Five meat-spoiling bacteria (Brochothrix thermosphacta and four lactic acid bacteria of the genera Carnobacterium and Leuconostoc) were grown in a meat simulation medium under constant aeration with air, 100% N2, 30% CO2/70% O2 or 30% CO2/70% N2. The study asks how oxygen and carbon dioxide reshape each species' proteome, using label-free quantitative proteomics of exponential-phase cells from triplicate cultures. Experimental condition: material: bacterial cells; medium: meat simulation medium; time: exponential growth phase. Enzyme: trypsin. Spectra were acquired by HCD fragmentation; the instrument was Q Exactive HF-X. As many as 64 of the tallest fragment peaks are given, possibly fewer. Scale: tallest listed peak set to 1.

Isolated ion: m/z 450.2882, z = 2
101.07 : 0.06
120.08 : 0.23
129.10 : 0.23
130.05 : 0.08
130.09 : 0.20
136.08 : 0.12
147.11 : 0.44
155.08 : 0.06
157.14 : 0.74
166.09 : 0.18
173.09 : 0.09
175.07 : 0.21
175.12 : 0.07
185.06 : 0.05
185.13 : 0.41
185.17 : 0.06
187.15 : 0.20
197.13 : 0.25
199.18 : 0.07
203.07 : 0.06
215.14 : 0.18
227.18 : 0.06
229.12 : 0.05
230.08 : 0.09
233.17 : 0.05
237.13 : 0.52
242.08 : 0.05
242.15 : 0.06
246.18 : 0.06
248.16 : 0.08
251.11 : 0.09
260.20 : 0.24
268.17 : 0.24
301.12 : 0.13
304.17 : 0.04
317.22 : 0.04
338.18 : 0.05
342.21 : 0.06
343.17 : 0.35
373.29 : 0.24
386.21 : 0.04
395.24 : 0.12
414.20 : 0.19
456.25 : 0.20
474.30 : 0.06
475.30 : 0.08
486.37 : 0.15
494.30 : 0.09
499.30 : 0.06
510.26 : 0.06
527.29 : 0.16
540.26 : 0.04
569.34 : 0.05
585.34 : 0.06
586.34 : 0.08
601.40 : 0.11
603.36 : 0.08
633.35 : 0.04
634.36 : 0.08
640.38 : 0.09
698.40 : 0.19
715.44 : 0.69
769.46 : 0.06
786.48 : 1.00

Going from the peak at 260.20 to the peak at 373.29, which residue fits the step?
The residue mass of leucine or isoleucine (L/I) is 113.08, which matches the gap of 113.09.

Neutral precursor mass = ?
With 1.00728 as the proton mass, (m/z − 1.00728) × 2 = 898.562 Da.

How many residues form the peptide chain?
The peptide has 8 residues.

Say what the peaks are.
147.11  y1
260.20  y2
373.29  y3
486.37  y4
601.40  y5
715.44  y6
786.48  y7
185.13  b2
414.20  b4
527.29  b5
640.38  b6
129.10  y1-H2O
130.09  y1-NH3
769.46  y7-NH3
510.26  b5-NH3
157.14  a2
386.21  a4
499.30  a5
199.18  internal IL-CO
227.18  internal IL
229.12  internal DI
230.08  internal ND
301.12  internal AND
342.21  internal DIL
343.17  internal NDI
456.25  internal NDIL

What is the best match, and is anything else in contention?
IANDILLK
Conf.: very high, 99%

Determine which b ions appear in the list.
b2, b4, b5 and b6.